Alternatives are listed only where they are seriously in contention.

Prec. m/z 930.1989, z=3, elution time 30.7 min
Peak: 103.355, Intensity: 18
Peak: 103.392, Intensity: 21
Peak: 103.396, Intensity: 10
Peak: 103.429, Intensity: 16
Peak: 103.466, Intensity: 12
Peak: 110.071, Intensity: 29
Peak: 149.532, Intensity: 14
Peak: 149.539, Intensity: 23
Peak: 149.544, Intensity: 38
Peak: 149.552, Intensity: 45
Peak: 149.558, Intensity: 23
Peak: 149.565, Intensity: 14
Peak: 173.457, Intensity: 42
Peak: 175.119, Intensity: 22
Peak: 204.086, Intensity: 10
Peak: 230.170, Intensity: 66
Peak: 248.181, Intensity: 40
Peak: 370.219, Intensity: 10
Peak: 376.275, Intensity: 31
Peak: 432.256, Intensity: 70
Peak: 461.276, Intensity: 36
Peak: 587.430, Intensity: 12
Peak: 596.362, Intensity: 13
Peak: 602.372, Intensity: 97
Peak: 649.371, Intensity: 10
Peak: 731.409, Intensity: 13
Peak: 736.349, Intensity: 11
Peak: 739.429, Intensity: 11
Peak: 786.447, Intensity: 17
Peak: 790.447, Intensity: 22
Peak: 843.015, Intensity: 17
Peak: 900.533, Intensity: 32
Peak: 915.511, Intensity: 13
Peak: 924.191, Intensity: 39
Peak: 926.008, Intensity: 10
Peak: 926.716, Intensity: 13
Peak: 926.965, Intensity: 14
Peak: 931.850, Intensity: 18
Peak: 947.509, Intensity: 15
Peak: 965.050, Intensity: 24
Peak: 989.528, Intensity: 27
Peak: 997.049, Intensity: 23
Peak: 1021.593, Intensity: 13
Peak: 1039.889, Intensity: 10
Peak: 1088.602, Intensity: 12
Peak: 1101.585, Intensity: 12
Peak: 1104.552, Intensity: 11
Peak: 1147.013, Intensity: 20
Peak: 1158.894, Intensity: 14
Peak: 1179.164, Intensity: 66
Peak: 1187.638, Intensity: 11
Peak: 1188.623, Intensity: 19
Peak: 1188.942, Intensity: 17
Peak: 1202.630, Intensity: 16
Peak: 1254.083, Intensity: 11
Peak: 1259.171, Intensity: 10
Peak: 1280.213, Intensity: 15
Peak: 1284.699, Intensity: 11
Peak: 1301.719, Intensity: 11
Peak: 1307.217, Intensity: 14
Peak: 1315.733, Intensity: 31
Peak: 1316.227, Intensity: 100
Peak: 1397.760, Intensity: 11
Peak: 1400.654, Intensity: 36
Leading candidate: [TMT6plex]-K[TMT6plex]YSIFTEK[TMT6plex]DEILSDVASR, probability 90%
Modified residues: a TMT 6/10/11-plex tag on the N-terminus, a TMT 6/10/11-plex tag on K1 and a TMT 6/10/11-plex tag on K8
Formula: C117[13C]12H209N26[15N]3O38
Theoretical neutral mass: 2787.5627 Da
Error: +4.4 ppm
Bonds covered: 8 of 17
From protein: Cysteine protease ATG4B (ATG4B, Q9Y4P1)
Location: 32-49
Species: Homo sapiens
Precursor neutral mass: 2787.575 Da
Order taken from the database: Y2-E7, L12-D14, V15-S17
Peak labels:
Peak: 103.355, Intensity: 18 = unassigned
Peak: 103.392, Intensity: 21 = unassigned
Peak: 103.396, Intensity: 10 = unassigned
Peak: 103.429, Intensity: 16 = unassigned
Peak: 103.466, Intensity: 12 = unassigned
Peak: 110.071, Intensity: 29 = unassigned
Peak: 149.532, Intensity: 14 = unassigned
Peak: 149.539, Intensity: 23 = unassigned
Peak: 149.544, Intensity: 38 = unassigned
Peak: 149.552, Intensity: 45 = unassigned
Peak: 149.558, Intensity: 23 = unassigned
Peak: 149.565, Intensity: 14 = unassigned
Peak: 173.457, Intensity: 42 = unassigned
Peak: 175.119, Intensity: 22 = y1
Peak: 204.086, Intensity: 10 = unassigned
Peak: 230.170, Intensity: 66 = cleaved tag
Peak: 248.181, Intensity: 40 = unassigned
Peak: 370.219, Intensity: 10 = unassigned
Peak: 376.275, Intensity: 31 = unassigned
Peak: 432.256, Intensity: 70 = y4
Peak: 461.276, Intensity: 36 = unassigned
Peak: 587.430, Intensity: 12 = b1
Peak: 596.362, Intensity: 13 = unassigned
Peak: 602.372, Intensity: 97 = unassigned
Peak: 649.371, Intensity: 10 = unassigned
Peak: 731.409, Intensity: 13 = y11++
Peak: 736.349, Intensity: 11 = unassigned
Peak: 739.429, Intensity: 11 = unassigned
Peak: 786.447, Intensity: 17 = unassigned
Peak: 790.447, Intensity: 22 = unassigned
Peak: 843.015, Intensity: 17 = b8++
Peak: 900.533, Intensity: 32 = b9++
Peak: 915.511, Intensity: 13 = unassigned
Peak: 924.191, Intensity: 39 = p-H2O+++
Peak: 926.008, Intensity: 10 = unassigned
Peak: 926.716, Intensity: 13 = unassigned
Peak: 926.965, Intensity: 14 = unassigned
Peak: 931.850, Intensity: 18 = unassigned
Peak: 947.509, Intensity: 15 = unassigned
Peak: 965.050, Intensity: 24 = b10++
Peak: 989.528, Intensity: 27 = y9
Peak: 997.049, Intensity: 23 = unassigned
Peak: 1021.593, Intensity: 13 = b11++
Peak: 1039.889, Intensity: 10 = unassigned
Peak: 1088.602, Intensity: 12 = unassigned
Peak: 1101.585, Intensity: 12 = y17++
Peak: 1104.552, Intensity: 11 = y10
Peak: 1147.013, Intensity: 20 = unassigned
Peak: 1158.894, Intensity: 14 = unassigned
Peak: 1179.164, Intensity: 66 = b14++
Peak: 1187.638, Intensity: 11 = unassigned
Peak: 1188.623, Intensity: 19 = unassigned
Peak: 1188.942, Intensity: 17 = unassigned
Peak: 1202.630, Intensity: 16 = unassigned
Peak: 1254.083, Intensity: 11 = unassigned
Peak: 1259.171, Intensity: 10 = unassigned
Peak: 1280.213, Intensity: 15 = unassigned
Peak: 1284.699, Intensity: 11 = unassigned
Peak: 1301.719, Intensity: 11 = unassigned
Peak: 1307.217, Intensity: 14 = unassigned
Peak: 1315.733, Intensity: 31 = unassigned
Peak: 1316.227, Intensity: 100 = unassigned
Peak: 1397.760, Intensity: 11 = unassigned
Peak: 1400.654, Intensity: 36 = unassigned

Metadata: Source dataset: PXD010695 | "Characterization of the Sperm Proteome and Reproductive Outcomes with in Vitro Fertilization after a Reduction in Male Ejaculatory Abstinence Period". Sample organism: Homo sapiens. Sample details: material: sperm from semen; clinical group: normal. Digestion enzyme: trypsin. Mass spectrometer: Orbitrap Fusion. Fragmentation method: HCD.